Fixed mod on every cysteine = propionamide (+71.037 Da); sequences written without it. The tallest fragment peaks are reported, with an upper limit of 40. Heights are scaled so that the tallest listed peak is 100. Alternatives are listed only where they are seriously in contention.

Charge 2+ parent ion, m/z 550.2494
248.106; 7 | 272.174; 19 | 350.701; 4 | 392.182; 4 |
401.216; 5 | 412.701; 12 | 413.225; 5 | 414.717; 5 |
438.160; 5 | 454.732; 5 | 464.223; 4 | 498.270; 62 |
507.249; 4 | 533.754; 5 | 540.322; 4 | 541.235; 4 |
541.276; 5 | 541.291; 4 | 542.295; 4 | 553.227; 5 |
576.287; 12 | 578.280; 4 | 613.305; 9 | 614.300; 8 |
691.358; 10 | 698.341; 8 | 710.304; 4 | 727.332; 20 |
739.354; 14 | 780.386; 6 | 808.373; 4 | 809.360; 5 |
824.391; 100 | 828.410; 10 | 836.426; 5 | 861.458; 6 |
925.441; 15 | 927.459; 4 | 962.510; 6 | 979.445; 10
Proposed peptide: CTPNDPEPR
Confidence in the match: 99%
Not ruled out: none in contention
Elemental formula: C44H70N14O17S; Intensity explained: 61%; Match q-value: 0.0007; Source protein: Alpha-1-syntrophin (SNTA1, Q13424); Measured neutral mass: 1098.484 Da; Residues whose order the peaks leave open: P8-R9
Peak labels:
248.106; 7 (a2) | 272.174; 19 (y2) | 350.701; 4 (?) | 392.182; 4 (?) |
401.216; 5 (y3) | 412.701; 12 (y7++) | 413.225; 5 (?) | 414.717; 5 (?) |
438.160; 5 (?) | 454.732; 5 (?) | 464.223; 4 (?) | 498.270; 62 (y4) |
507.249; 4 (?) | 533.754; 5 (?) | 540.322; 4 (?) | 541.235; 4 (precursor-H2O++) |
541.276; 5 (?) | 541.291; 4 (?) | 542.295; 4 (?) | 553.227; 5 (int. PNDPE) |
576.287; 12 (?) | 578.280; 4 (?) | 613.305; 9 (y5) | 614.300; 8 (?) |
691.358; 10 (?) | 698.341; 8 (?) | 710.304; 4 (y6-NH3) | 727.332; 20 (y6) |
739.354; 14 (?) | 780.386; 6 (?) | 808.373; 4 (?) | 809.360; 5 (?) |
824.391; 100 (y7) | 828.410; 10 (?) | 836.426; 5 (?) | 861.458; 6 (?) |
925.441; 15 (y8) | 927.459; 4 (?) | 962.510; 6 (?) | 979.445; 10 (?)

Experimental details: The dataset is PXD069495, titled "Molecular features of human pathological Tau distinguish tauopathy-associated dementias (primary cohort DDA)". Species of origin: Homo sapiens. Sample conditions: material: cerebral cortex; clinical group: Alzheimer disease; extract: sarkosyl-insoluble fraction. Enzymatic digestion was performed using trypsin. Run on timsTOF Pro.